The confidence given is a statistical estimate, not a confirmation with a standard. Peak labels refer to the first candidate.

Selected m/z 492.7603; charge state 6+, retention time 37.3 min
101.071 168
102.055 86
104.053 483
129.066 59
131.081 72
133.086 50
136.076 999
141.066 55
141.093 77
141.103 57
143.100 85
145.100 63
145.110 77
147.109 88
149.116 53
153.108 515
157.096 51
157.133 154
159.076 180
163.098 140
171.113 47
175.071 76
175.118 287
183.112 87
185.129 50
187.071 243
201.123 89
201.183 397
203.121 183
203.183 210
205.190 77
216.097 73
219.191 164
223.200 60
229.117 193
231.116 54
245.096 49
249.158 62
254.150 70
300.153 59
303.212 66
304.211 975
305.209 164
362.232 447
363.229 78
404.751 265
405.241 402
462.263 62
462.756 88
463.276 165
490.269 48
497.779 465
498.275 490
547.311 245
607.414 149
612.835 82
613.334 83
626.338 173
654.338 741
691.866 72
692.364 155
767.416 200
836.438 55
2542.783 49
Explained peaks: 175.12 y1 +R; 607.41 y2 +K(+304.21); 304.21 y2^2; 405.24 y4^2 +SN(+0.98); 462.76 y5^2 +D; 498.28 y6^2 +A; 613.33 y8^2 +MV; 692.36 y10^2 +SA; 362.23 b1 +(+304.21)-G; 654.34 b3 +EY; 767.42 b4 +L; 836.44 b5-H2O; 463.28 a2; 626.34 a3; 131.08 int SA-CO; 141.07 int SA-H2O; 157.13 int AL-CO; 159.08 int SA; 171.11 int VA; 175.07 int SS; 183.11 int LS-H2O; 185.13 int AL; 187.07 int DA; 201.12 int LS; 203.12 int MV-CO; 216.10 int SQ; 229.12 int LD; 231.12 int MV; 300.15 int LDA; 101.07 imm Q; 102.06 imm E; 104.05 imm M; 136.08 imm Y; 305.21 intact tag
Interpretation: (+304.21)-GEYLSSSQLDALSAMVADSN(+0.98)K(+304.21)R
Match probability: 45%
Alternative assignments: (+304.21)-GEYLSSSQLDALSAMVADSNK(+304.21)R selected as M+1 (25%); (+304.21)-GEYLSSSQ(+0.98)LDALSAMVADSNK(+304.21)R (10%)
Protein: Phycocyanin beta subunit (cpcB1, B0JHB5); Organism: Microcystis aeruginosa

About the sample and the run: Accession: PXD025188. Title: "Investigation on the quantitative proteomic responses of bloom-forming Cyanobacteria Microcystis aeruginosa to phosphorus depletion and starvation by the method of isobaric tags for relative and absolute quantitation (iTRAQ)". The sample was taken from Microcystis aeruginosa. Recorded for this sample: strain: FACHB-905; material: cells; medium: BG-11 with varied phosphorus; time: 7 days; mixed conditions: phosphorus 5.4 mg/L (2 replicates), 0.054 mg/L (3 replicates), 0 mg/L (3 replicates); fraction: SCX fraction 10. Enzymatic digestion was performed using trypsin. Fragmentation by HCD; spectra measured on Q Exactive HF.